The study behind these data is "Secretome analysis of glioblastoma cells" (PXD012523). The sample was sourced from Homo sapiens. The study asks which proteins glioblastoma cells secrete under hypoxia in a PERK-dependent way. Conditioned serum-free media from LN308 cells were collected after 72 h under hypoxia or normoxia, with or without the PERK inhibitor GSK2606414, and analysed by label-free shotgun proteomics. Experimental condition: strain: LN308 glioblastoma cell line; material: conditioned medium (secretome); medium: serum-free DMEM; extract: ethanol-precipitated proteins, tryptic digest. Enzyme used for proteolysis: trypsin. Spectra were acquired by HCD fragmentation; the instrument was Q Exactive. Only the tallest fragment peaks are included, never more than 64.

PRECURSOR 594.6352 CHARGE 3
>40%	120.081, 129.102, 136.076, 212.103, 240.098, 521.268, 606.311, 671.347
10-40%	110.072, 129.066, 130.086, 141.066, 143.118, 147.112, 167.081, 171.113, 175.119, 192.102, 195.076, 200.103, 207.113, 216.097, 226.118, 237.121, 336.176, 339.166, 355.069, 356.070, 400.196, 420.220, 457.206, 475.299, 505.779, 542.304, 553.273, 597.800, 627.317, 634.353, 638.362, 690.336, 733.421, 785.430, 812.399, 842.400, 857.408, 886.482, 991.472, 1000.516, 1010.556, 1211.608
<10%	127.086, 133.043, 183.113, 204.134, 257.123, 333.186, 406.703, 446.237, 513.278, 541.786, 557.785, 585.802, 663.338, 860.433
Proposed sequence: [Carbamidomethyl]-RADLNQGIGEPQSPSR
Estimated confidence: medium, 65%
Other contenders: RAD[Carbamidomethyl]LNQGIGEPQSPSR, very low, 10%
Interpreted peaks, taking the likeliest candidate:
| m/z | ion |
|---|---|
| 671.347 | y6 |
| 857.408 | y8 |
| 175.119 | y1 |
| 812.399 | b7 |
| 336.176 | y6++ |
| 400.196 | b3 |
| 627.317 | b5 |
| 513.278 | b4 |
| 406.703 | b7++ |
| 446.237 | y4 |